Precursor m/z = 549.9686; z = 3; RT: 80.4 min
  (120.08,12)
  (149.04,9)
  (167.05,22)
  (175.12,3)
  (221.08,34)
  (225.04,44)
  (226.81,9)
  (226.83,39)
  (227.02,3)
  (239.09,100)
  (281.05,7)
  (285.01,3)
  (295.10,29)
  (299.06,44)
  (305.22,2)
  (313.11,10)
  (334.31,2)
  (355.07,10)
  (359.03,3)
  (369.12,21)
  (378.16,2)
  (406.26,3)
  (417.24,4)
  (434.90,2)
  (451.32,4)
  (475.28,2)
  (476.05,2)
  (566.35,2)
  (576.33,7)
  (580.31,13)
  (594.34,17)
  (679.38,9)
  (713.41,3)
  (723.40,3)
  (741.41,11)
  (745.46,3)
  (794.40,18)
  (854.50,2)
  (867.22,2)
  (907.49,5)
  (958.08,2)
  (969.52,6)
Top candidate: (tmtpro)-TSTFLDVYIER
Confidence in the match: 99%
Modifications: a TMTpro tag on the N-terminus | Chemical formula: C69[13C]7H119N15[15N]2O23 | Monoisotopic mass: 1646.8840 Da | Neutral mass: 1646.884 Da
Peaks accounted for:
ion	m/z
y1+	175.12
y3+	417.24
y4+	580.31
y5+	679.38
y6+	794.40
y7+	907.49
b1+	406.26
b3+	594.34
b4+	741.41
b5+	854.50
b6+	969.52
b2-H2O+	475.28
b3-H2O+	576.33
b4-H2O+	723.40
a3+	566.35
a4+	713.41
internal DVY	378.16
imm. F	120.08
cleaved tag	305.22

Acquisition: Protein digestion was performed with trypsin. Spectra were acquired on Orbitrap Fusion Lumos.